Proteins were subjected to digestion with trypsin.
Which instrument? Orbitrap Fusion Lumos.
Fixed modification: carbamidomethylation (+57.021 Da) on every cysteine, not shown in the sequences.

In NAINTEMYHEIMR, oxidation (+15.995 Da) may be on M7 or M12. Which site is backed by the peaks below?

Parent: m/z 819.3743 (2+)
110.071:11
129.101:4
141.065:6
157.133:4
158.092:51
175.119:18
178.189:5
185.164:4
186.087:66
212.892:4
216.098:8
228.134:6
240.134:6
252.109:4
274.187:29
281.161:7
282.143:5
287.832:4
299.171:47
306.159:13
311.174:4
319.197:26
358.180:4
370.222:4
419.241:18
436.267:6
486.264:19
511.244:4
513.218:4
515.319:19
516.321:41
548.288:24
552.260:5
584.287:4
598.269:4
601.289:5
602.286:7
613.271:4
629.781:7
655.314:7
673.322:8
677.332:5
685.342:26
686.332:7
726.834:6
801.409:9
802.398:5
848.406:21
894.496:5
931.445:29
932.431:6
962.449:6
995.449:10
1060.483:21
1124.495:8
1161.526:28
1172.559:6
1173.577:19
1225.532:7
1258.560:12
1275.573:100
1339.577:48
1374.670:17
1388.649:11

Site = M7; peptide = NAINTEM[Oxidation]YHEIMR. y4 at 548.288, y5 at 685.342 and y6 at 848.406: consistent with M7, not with M12.

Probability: 0.99
Marked peaks: 110.07 -> imm(H), 158.09 -> a2, 175.12 -> y1, 186.09 -> b2, 216.10 -> internal NT, 228.13 -> internal IN, 281.16 -> b3-H2O, 282.14 -> b3-NH3, 299.17 -> b3, 306.16 -> y2, 419.24 -> y3, 548.29 -> y4, 613.27 -> y9^2, 685.34 -> y5, 726.83 -> y11^2, 848.41 -> y6, 931.45 -> y7-CH4SO, 995.45 -> y7, 1060.48 -> y8-CH4SO, 1124.50 -> y8, 1225.53 -> y9, 1275.57 -> y10-CH4SO, 1339.58 -> y10